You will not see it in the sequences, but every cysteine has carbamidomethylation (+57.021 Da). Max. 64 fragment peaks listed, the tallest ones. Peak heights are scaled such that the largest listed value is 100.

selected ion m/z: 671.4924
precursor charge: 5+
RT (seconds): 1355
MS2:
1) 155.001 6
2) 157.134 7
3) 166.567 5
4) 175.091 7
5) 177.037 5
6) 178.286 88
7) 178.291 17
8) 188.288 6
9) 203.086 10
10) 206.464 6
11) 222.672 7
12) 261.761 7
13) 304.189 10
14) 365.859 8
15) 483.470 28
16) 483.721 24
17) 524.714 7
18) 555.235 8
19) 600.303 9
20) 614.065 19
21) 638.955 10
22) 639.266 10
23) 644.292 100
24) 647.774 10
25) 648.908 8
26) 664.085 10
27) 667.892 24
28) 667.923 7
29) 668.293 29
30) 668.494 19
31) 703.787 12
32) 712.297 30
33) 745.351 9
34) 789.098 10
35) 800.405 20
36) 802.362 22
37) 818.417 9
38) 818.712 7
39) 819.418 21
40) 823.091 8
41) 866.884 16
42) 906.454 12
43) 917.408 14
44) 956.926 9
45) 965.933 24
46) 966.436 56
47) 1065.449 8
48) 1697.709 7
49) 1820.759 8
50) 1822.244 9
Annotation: y7 800.405 | y10^2 +YHV 600.303 | y14^2 802.362 | y15^2 +E 866.884 | y16^2 +T 917.408 | y17^2 +P 965.933 | y17^3 644.292 | b2 +MA 203.086 | b9^2 555.235 | b11^2 +NA 647.774 | b12^2 +E 712.297 | y17-H2O^2 956.926 | b11-NH3^2 639.266 | b12-NH3^2 703.787 | a2 175.091 | prec-H2O^5 667.892
Interpretation: MAEENKW(+3.99)TDNAEPTEDSSDYHVTTSQHAR, unlikely

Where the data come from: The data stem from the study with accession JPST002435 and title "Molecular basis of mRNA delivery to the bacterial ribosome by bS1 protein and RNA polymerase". The sample analysed here came from Escherichia coli. Sample conditions: fraction: peptide SEC fraction 8. Proteins were digested with trypsin. Instrument: Orbitrap Fusion Lumos; fragmentation: HCD.